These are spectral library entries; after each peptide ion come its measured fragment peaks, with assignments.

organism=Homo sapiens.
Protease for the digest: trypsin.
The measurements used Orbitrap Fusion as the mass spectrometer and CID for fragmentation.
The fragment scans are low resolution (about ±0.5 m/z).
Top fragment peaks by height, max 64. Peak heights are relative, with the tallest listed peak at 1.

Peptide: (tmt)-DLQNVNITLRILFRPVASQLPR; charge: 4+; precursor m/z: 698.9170
345.25 / 0.07 <b1> | 376.30 / 0.09 | 458.27 / 0.08 <b2>
489.29 / 0.07 | 556.07 / 0.06 | 586.17 / 0.19 <b3 or y10^2>
587.64 / 0.06 | 600.31 / 0.07 <y5> | 604.38 / 0.06
632.58 / 0.05 | 633.67 / 0.09 | 637.18 / 0.04
642.97 / 0.65 | 657.52 / 0.05 | 665.94 / 0.05
671.41 / 0.14 <y6> | 672.52 / 0.07 <y6+i> | 677.81 / 0.08
681.05 / 0.11 | 682.33 / 0.05 <b4-18> | 683.50 / 0.09
684.37 / 0.08 | 687.93 / 0.37 | 690.03 / 0.10 <y12-18^2 or b10-18^2>
718.36 / 0.04 | 730.26 / 0.04 | 732.65 / 0.04
736.59 / 0.07 | 741.37 / 0.05 | 768.73 / 0.11
773.67 / 0.05 | 779.53 / 0.10 | 794.26 / 0.12
798.46 / 0.04 | 799.43 / 0.06 <b5> | 803.88 / 0.40
811.64 / 0.06 | 812.41 / 0.05 | 817.12 / 0.39 <y21^3>
820.46 / 0.06 | 825.29 / 0.21 | 826.49 / 0.04
832.07 / 0.35 | 841.46 / 0.36 <b20^3> | 849.78 / 0.04
855.47 / 0.17 | 858.88 / 0.05 | 860.69 / 0.05
867.49 / 0.38 <y8> | 868.59 / 0.13 <y8+i> | 873.48 / 0.07
874.26 / 0.10 | 875.80 / 0.34 | 877.15 / 0.05
879.77 / 1.00 | 883.64 / 0.04 | 885.97 / 0.11 <b13^2>
894.17 / 0.08 | 913.58 / 0.06 <b6> | 932.59 / 0.14
954.93 / 0.05 | 955.67 / 0.05 | 969.41 / 0.06
989.42 / 0.27
ID confidence: 0.99

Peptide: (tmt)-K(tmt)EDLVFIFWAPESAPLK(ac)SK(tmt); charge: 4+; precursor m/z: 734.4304
367.33 / 0.06 | 376.23 / 0.30 <y1> | 422.57 / 0.31 <y5^2>
424.96 / 0.06 | 455.49 / 0.06 | 463.19 / 0.22 <y2>
489.30 / 0.22 | 546.30 / 0.09 | 550.66 / 0.06
569.78 / 0.07 | 592.84 / 0.09 | 595.05 / 0.15
614.39 / 0.17 <y9^2> | 624.42 / 0.13 | 633.40 / 0.09 <y3>
636.47 / 0.10 | 659.92 / 0.23 | 668.69 / 0.18
671.53 / 0.06 | 674.69 / 0.10 | 685.27 / 0.06
689.74 / 0.07 | 692.30 / 0.45 | 698.06 / 0.14
704.12 / 0.09 | 707.53 / 0.08 | 711.25 / 0.08
713.05 / 0.14 | 713.96 / 0.12 | 715.39 / 0.18
716.50 / 0.20 <b2> | 717.59 / 0.15 | 718.79 / 0.13
719.81 / 0.13 | 722.43 / 0.21 | 723.36 / 0.11
724.31 / 0.07 | 726.17 / 0.13 <b8^2> | 743.79 / 0.08
744.40 / 0.11 | 767.40 / 0.07 | 774.88 / 0.15
778.93 / 0.08 | 783.86 / 0.15 | 786.13 / 0.08
800.27 / 0.06 | 816.38 / 0.08 <y12^2> | 819.14 / 0.22 <b9^2>
825.08 / 0.20 <b17^3> | 826.46 / 0.06 <y5-17> | 827.62 / 0.06
828.42 / 0.10 | 843.55 / 0.43 <y5> | 844.63 / 0.09 <y5+i>
848.51 / 0.52 | 854.74 / 1.00 <b10^2> | 857.27 / 0.11
864.08 / 0.06 <y13-18^2> | 866.61 / 0.06 | 905.08 / 0.08
909.39 / 0.07 | 914.04 / 0.24 | 1038.12 / 0.12
1046.97 / 0.56 <b14^2>
ID confidence: 0.98